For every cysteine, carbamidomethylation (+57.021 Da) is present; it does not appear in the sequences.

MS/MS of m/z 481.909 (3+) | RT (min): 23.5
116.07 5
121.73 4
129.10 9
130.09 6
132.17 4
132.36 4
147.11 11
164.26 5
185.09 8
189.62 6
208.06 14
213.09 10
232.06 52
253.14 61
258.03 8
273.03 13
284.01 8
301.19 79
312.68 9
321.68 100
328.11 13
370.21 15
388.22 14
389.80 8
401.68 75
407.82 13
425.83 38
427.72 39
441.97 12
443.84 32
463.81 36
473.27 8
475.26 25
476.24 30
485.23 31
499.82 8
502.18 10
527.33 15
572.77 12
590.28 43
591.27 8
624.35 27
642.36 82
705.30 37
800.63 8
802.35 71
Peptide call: RKLEDPDDSSPGK
Probability: 99%
Elemental formula: C59H98N18O24
Monoisotopic mass: 1442.7001 Da
Explained intensity: 67%
Bonds covered: 8 of 12
Protein match: Raftlin-2 (RFTN2, Q52LD8)
Location: 6-18
Precursor neutral mass: 1442.705 Da
Residues the ladder does not order: R1-E4, P11-G12
Annotation: y1 at 147.11; y3 at 301.19; y4 at 388.22; y5 at 475.26; y6 at 590.28; y7 at 705.30; y8 at 802.35; y8^2 at 401.68; b4 at 527.33; b5 at 642.36; b5^2 at 321.68; b6^2 at 370.21; b7^2 at 427.72; b8^2 at 485.23; y1-18 at 129.10; y1-17 at 130.09; b5-18 at 624.35; b5-18^2 at 312.68; precursor-17^3 at 476.24; internal-SP at 185.09; internal-DP at 213.09; internal-DPD at 328.11

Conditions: Taxonomy: Homo sapiens. Fragmentation mode: HCD.